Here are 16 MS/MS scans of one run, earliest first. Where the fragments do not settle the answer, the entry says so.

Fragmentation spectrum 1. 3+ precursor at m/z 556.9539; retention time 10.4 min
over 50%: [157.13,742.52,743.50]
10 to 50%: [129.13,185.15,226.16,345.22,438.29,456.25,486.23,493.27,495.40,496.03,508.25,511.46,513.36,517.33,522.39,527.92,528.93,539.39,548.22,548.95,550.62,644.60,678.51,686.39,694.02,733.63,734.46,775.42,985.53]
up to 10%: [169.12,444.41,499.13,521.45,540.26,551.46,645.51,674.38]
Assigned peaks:
  444.41 y3 +C(cam)HK
  686.39 y6 +GGK
  644.60 y11++
  694.02 y12++ +V
  742.52 y13++ +P
  495.40 y13+++
  527.92 y14+++ +P
  185.15 b2 +SP
  548.95 b11++
  508.25 b14+++ +KC(cam)H
  129.13 y1-H2O
  511.46 b10-H2O++
  157.13 a2
  550.62 precursor-H2O+++
Leading candidate: SPPVAC(cam)ELKGGKC(cam)HK as its M+1 isotope
Estimated probability: 99%
Also possible: -
Calculated monoisotopic mass: 1666.8283 Da
Protein match: Inactive ribonuclease-like protein 10 (RNASE10, Q8SPJ0)
Precursor neutral mass: 1667.840 Da (M+1 peak)

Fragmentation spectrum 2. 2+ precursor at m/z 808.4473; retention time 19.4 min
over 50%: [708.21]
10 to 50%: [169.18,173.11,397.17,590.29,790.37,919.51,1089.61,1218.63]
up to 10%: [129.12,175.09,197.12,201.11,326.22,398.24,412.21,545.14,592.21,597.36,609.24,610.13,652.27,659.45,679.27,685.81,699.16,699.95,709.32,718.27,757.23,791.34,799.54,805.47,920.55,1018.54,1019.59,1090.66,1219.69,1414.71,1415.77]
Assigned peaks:
  175.09 y1 +R
  590.29 y5
  718.27 y6 +K
  805.47 y7 +S
  919.51 y8 +N
  1018.54 y9 +V
  1089.61 y10 +A
  545.14 y10++
  1218.63 y11 +E
  659.45 y12++ +V
  1414.71 y13 +P
  708.21 y13++
  201.11 b2 +TV
  397.17 b4 +PV
  597.36 b6 +EA
  173.11 a2
  398.24 b4 M+1
  920.55 y8 M+1
  1019.59 y9 M+1
  1090.66 y10 M+1
  1219.69 y11 M+1
  1415.77 y13 M+1
Leading candidate: TVPVEAVNSKTSNIR as its M+1 isotope
Estimated probability: 99%
Also possible: -
Calculated monoisotopic mass: 1613.8737 Da
Precursor neutral mass: 1614.880 Da (M+1 peak)

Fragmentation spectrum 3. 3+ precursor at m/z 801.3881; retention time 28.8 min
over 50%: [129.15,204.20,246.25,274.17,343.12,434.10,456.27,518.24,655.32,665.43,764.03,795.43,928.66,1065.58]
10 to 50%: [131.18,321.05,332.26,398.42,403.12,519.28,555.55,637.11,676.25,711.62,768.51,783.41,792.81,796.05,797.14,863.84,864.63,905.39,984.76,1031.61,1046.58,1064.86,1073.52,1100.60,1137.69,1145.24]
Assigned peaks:
  204.20 y2 +GK
  332.26 y3 +K
  518.24 y5 +GE
  655.32 y6 +H
  768.51 y7 +L
  905.39 y8 +H
  555.55 y10++ +GF
  637.11 y11++ +Y
  665.43 y12++ +G
  863.84 y16++
  928.66 y17++ +E
  984.76 y18++ +L
  1064.86 y19++ +C(cam)
  1145.24 y20++ +C(cam)
  764.03 y20+++
  274.17 b2 +LC(cam)
  434.10 b3 +C(cam)
  676.25 b5 +LE
  403.12 b6++ +K
  1073.52 b9 +GPN(deam)
  129.15 y1-H2O
  246.25 a2
  795.43 precursor-H2O+++
Leading candidate: LC(cam)C(cam)LEKGPN(deam)GYGFHLHGEKGK
Estimated probability: 95%
Also possible: -
Calculated monoisotopic mass: 2401.1307 Da
Precursor neutral mass: 2401.142 Da

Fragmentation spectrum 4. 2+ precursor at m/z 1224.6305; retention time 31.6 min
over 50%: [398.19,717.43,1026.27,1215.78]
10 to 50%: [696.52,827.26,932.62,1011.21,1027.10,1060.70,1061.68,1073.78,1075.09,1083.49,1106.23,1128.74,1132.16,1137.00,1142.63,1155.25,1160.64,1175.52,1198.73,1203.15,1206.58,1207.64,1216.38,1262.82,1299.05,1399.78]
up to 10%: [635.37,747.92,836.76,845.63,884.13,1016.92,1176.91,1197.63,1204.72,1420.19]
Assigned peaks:
  717.43 y6
  845.63 y7 +K
  932.62 y8 +S
  1060.70 y9 +K
  1262.82 y11 +SD
  1399.78 y12 +H
  1026.27 y18++
  1083.49 y19++ +N(deam)
  1132.16 y20++ +P
  1160.64 y21++ +G
  398.19 b4
  1215.78 precursor-H2O++
  1061.68 y9 M+1
Leading candidate: KGPN(deam)GYGFNLHSDKSKPGQFIR
Estimated probability: 90%
Also possible: -
Calculated monoisotopic mass: 2447.2346 Da
Precursor neutral mass: 2447.246 Da

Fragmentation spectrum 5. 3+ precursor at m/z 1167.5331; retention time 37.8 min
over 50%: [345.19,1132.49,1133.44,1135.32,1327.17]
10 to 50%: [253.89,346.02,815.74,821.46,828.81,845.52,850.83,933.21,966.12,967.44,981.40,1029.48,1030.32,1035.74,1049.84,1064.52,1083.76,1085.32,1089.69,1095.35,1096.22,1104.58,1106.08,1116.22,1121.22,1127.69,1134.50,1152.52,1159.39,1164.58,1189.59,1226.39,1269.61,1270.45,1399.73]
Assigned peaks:
  1064.52 y10
  850.83 y16++
  981.40 y18++ +TC(cam)
  1049.84 y19++ +H
  1133.44 y21++ +PA
  1226.39 y23++ +GQ
  1269.61 y24++ +S
  345.19 b3 +LC(cam)A
  1085.32 y20++ or b21++
Leading candidate: LC(cam)ALC(cam)SGSISGQPAHTC(cam)APNSHEGYHGFSGALR as its M+1 isotope
Estimated probability: 75%
Also possible: LC(cam)ALC(cam)SGSISGQPAHTC(cam)APN(deam)SHEGYHGFSGALR (5%)
Either deamidation, or the instrument picked a heavier isotope.
Precursor neutral mass: 3499.577 Da (M+1 peak)

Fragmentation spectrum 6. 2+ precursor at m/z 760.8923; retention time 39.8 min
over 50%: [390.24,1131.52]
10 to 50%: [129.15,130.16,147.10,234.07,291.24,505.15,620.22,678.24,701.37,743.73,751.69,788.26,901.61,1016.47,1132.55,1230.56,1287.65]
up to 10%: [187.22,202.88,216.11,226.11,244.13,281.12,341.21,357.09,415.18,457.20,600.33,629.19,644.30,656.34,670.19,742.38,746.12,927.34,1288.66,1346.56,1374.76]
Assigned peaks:
  147.10 y1 +K
  234.07 y2 +S
  291.24 y3 +G
  390.24 y4 +V
  505.15 y5 +D
  620.22 y6 +D
  600.33 b5
  701.37 b6 +T
  788.26 b7 +S
  901.61 b8 +I
  1016.47 b9 +D
  1131.52 b10 +D
  1230.56 b11 +V
  1287.65 b12 +G
  644.30 b12++
  1374.76 b13 +S
  129.15 y1-H2O
  216.11 y2-H2O
  1346.56 a13
  751.69 precursor-H2O++
  1132.55 b10 M+1
  1288.66 b12 M+1
Leading candidate: GSRIWTSIDDVGSK
Estimated probability: 99%
Also possible: -
Calculated monoisotopic mass: 1519.7631 Da
Protein match: Basigin (BSG, A0A0B8RT65)
Precursor neutral mass: 1519.770 Da

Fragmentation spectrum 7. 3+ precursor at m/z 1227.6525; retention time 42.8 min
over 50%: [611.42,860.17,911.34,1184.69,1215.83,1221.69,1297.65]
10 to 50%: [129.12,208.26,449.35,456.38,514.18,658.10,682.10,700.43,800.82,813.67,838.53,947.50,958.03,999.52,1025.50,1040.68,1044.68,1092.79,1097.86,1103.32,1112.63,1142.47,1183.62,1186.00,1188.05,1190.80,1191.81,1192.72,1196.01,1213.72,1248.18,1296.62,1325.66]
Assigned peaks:
  514.18 y5
  611.42 y6 +P
  1025.50 y10
  1112.63 y11 +S
  1296.62 y13 +PS
  1190.80 y23++
  1184.69 y35+++
  129.12 b2++ +KK
  700.43 b7
  1044.68 a11
  1183.62 b23-NH3++ or b23-H2O++
Leading candidate: KKTADGVTLTGINQTGDQALQNKPSSDLSVPGNPAR as its M+2 isotope
Estimated probability: 65%
Also possible: KKTADGVTLTGIN(deam)QTGDQALQNKPSSDLSVPGNPAR as its M+1 isotope (10%); KKTADGVTLTGINQTGDQALQN(deam)KPSSDLSVPGNPAR as its M+1 isotope (5%)
Either deamidation, or the instrument picked a heavier isotope.
Precursor neutral mass: 3679.936 Da (M+2 peak)

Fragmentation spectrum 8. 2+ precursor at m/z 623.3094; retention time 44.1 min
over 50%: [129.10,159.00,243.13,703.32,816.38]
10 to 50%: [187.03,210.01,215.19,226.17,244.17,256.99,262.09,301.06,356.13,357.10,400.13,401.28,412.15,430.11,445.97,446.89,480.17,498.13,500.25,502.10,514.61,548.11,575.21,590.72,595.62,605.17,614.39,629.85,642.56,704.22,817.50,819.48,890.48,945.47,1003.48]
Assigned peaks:
  262.09 y2 +SR
  575.21 y5 +EAL
  703.32 y6 +Q
  816.38 y7 +I
  945.47 y8 +E
  187.03 b2 +DA
  301.06 b3 +N
  430.11 b4 +E
  412.15 b4-H2O
  159.00 a2
  614.39 precursor-H2O++
  704.22 y6 M+1
  817.50 y7 M+1
Leading candidate: DANEIQEALSR
Estimated probability: 99%
Also possible: -
Calculated monoisotopic mass: 1244.5997 Da
Precursor neutral mass: 1244.604 Da

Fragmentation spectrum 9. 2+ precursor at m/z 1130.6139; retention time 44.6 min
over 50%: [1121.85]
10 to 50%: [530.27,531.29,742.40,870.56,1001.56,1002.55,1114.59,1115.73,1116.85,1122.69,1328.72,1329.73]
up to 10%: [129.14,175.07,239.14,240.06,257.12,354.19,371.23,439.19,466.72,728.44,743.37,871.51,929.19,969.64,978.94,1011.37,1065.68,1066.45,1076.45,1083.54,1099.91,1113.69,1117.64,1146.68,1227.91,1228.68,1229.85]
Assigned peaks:
  175.07 y1 +R
  530.27 y4 +QKV
  742.40 y6 +PD
  870.56 y7 +K
  1001.56 y8 +M
  1114.59 y9 +L
  1328.72 y11 +TI
  1066.45 y17++
  371.23 b3 +QKN
  239.14 b2-H2O
  240.06 b2-NH3
  354.19 b3-NH3
  728.44 b6-NH3
  743.37 y6 M+1
  871.51 y7 M+1
  1115.73 y9 M+1
Leading candidate: QKNLC(cam)TWTILMKPDQKVR as its M+1 isotope
Estimated probability: 98%
Also possible: -
Calculated monoisotopic mass: 2258.2028 Da
Precursor neutral mass: 2259.213 Da (M+1 peak)

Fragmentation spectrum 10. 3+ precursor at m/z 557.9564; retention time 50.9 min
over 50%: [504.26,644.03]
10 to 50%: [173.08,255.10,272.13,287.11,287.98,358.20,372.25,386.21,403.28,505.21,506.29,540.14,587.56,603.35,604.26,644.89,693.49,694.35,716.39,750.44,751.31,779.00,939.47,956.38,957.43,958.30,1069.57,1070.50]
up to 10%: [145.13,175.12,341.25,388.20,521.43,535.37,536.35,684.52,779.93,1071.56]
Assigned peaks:
  175.12 y1 +R
  272.13 y2 +P
  403.28 y3 +M
  504.26 y4 +T
  603.35 y5 +V
  716.39 y6 +L
  587.56 y10++
  644.03 y11++ +L
  693.49 y12++ +V
  750.44 y13++ +N
  779.00 y14++ +G
  173.08 b2 +N(deam)G
  287.11 b3 +N
  386.21 b4 +V
  956.38 b9
  1069.57 b10 +L
  535.37 b10++
  255.10 y2-NH3
  684.52 y12-H2O++
  939.47 b9-NH3
  145.13 a2
  358.20 a4
  505.21 y4 M+1
  604.26 y5 M+1
  957.43 b9 M+1
  1070.50 b10 M+1
Leading candidate: N(deam)GNVLREGDLVTMPR
Estimated probability: 98%
Also possible: -
Calculated monoisotopic mass: 1670.8410 Da
Precursor neutral mass: 1670.847 Da

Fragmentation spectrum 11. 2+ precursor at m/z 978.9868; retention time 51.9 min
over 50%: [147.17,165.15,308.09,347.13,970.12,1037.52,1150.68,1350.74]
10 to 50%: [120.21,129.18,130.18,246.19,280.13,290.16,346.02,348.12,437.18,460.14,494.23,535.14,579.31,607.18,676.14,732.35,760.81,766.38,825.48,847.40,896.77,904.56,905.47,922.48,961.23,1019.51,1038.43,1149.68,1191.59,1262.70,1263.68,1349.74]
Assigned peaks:
  147.17 y1 +K
  246.19 y2 +V
  347.13 y3 +T
  535.14 y5 +GM
  766.38 y8 +GSS
  922.48 y9 +R
  1037.52 y10 +N(deam)
  1150.68 y11 +L
  1263.68 y12 +I
  1350.74 y13 +S
  676.14 y13++
  732.35 y14++ +L
  760.81 y15++ +G
  825.48 y16++ +E
  905.47 y17++ +C(cam)
  308.09 b2 +FC(cam)
  437.18 b3 +E
  494.23 b4 +G
  607.18 b5 +L
  1191.59 b10
  129.18 y1-H2O
  904.56 y9-H2O
  1019.51 y10-H2O
  290.16 b2-H2O
  280.13 a2
  579.31 a5
  970.12 precursor-H2O++
  1038.43 y10 M+1
Leading candidate: FC(cam)EGLSILN(deam)RGSSGMTVK
Estimated probability: 99%
Also possible: -
Calculated monoisotopic mass: 1955.9445 Da
Precursor neutral mass: 1955.959 Da

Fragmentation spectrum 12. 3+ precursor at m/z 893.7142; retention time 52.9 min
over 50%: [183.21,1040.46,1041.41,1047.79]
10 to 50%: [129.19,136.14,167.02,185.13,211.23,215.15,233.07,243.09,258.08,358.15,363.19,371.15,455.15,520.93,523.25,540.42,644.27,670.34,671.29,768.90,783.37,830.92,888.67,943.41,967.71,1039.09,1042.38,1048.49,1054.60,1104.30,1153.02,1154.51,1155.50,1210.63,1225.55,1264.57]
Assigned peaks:
  363.19 y3 +SEK
  523.25 y4 +C(cam)
  670.34 y5 +F
  783.37 y6 +I
  943.41 y7 +C(cam)
  1040.46 y8 +P
  520.93 y8++
  1154.51 y9 +N
  1225.55 y10 +A
  830.92 y14++
  888.67 y15++ +N(deam)
  967.71 y17++ +GT
  1047.79 y18++ +C(cam)
  1104.30 y19++ +I
  768.90 y20+++ +P
  129.19 y1-H2O
  258.08 y2-H2O
  243.09 b2-H2O
  358.15 b3-H2O
  455.15 b4-H2O
  233.07 a2
  136.14 imm(Y)
  671.29 y5 M+1
  1041.41 y8 M+1
  1155.50 y9 M+1
Leading candidate: EMDPIC(cam)GTN(deam)GKSYANPC(cam)IFC(cam)SEK
Estimated probability: 95%
Also possible: -
Calculated monoisotopic mass: 2678.1121 Da
Precursor neutral mass: 2678.121 Da

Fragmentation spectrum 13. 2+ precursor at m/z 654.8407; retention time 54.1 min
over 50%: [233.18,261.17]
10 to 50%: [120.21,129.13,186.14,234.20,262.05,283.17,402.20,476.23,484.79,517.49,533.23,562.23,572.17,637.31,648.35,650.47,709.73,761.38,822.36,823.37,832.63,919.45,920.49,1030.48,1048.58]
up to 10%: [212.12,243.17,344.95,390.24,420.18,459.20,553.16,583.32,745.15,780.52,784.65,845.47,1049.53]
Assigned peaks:
  476.23 y4
  533.23 y5 +G
  648.35 y6 +N(deam)
  761.38 y7 +L
  919.45 y9 +SA
  1048.58 y10 +E
  261.17 b2 +FL
  390.24 b3 +E
  1030.48 y10-H2O
  243.17 b2-H2O
  233.18 a2
  459.20 b4-H2O or y4-NH3
  920.49 y9 M+1
  1049.53 y10 M+1
Leading candidate: FLESALN(deam)GKTDL
Estimated probability: 99%
Also possible: -
Calculated monoisotopic mass: 1307.6609 Da
Precursor neutral mass: 1307.667 Da

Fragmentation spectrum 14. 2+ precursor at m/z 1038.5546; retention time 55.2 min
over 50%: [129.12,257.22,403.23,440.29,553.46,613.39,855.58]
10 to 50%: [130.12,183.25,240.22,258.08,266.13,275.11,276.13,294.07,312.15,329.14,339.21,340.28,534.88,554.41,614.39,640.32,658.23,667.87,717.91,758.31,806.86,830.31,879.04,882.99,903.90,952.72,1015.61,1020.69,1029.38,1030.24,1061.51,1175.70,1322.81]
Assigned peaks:
  275.11 y2 +QQ
  403.23 y3 +K
  613.39 y5 +PI
  1061.51 y9
  882.99 y15++
  312.15 b3 +SSH
  440.29 b4 +K
  553.46 b5 +I
  640.32 b6 +S
  129.12 y1-H2O
  257.22 y2-H2O
  294.07 b3-H2O
  1029.38 precursor-H2O++
  554.41 b5 M+1
  614.39 y5 M+1
Leading candidate: SSHKISNFLFTAEPIKQQ as its M+1 isotope
Estimated probability: 75%
Also possible: SSHKISN(deam)FLFTAEPIKQQ (15%)
Either deamidation, or the instrument picked a heavier isotope.
Protein match: WAP domain-containing protein (WFDC10AL, A0A8D0J2P9)
Precursor neutral mass: 2075.095 Da (M+1 peak)

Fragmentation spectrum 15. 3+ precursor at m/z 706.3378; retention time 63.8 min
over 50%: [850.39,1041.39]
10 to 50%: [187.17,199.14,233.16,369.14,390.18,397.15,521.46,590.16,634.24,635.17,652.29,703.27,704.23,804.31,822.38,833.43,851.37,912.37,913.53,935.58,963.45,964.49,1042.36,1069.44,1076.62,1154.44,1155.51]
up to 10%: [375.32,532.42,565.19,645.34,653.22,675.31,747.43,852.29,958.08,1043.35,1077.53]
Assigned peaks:
  590.16 y5
  703.27 y6 +L
  850.39 y7 +F
  963.45 y8 +I
  1076.62 y9 +I
  958.08 y17++
  397.15 b4
  199.14 b4++
  565.19 b6 +PA
  652.29 b7 +S
  375.32 b8++ +P
  912.37 b9 +Y
  1041.39 b10 +E
  521.46 b10++
  1154.44 b11 +I
  369.14 a4
  634.24 b7-H2O or b12++
  833.43 b15-H2O++ or y7-NH3
  653.22 b7 M+1
  704.23 y6 M+1
  851.37 y7 M+1
  913.53 b9 M+1
  964.49 y8 M+1
  1042.36 b10 M+1
  1077.53 y9 M+1
  1155.51 b11 M+1
Leading candidate: DSGHPASPYEIIFLRDS(fo)QG
Estimated probability: 85%
Also possible: -
Calculated monoisotopic mass: 2115.9861 Da
Precursor neutral mass: 2115.992 Da

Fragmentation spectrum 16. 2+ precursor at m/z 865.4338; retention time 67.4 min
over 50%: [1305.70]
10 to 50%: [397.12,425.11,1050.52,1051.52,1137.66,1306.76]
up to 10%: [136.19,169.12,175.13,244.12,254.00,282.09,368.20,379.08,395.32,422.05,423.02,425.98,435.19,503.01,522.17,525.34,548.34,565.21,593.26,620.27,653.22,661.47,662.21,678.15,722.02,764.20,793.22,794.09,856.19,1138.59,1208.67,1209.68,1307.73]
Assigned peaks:
  175.13 y1 +R
  435.19 y3 +FL
  548.34 y4 +I
  661.47 y5 +I
  1050.52 y8 +PYE
  1137.66 y9 +S
  1208.67 y10 +A
  1305.70 y11 +P
  794.09 y14++ +SGH
  425.11 b4
  522.17 b5 +P
  593.26 b6 +A
  662.21 b7-H2O
  397.12 a4
  565.21 a6
  136.19 imm(Y)
  425.98 b4 M+1
  1051.52 y8 M+1
  1138.59 y9 M+1
  1209.68 y10 M+1
  1306.76 y11 M+1
Leading candidate: (fo)-DSGHPASPYEIIFLR
Estimated probability: 85%
Also possible: -
Calculated monoisotopic mass: 1728.8471 Da
Precursor neutral mass: 1728.853 Da

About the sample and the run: Sample: Sus scrofa domesticus. The proteins had been digested by trypsin. Note that fragmentation was by HCD. The fragment scans are low resolution (about ±0.5 m/z).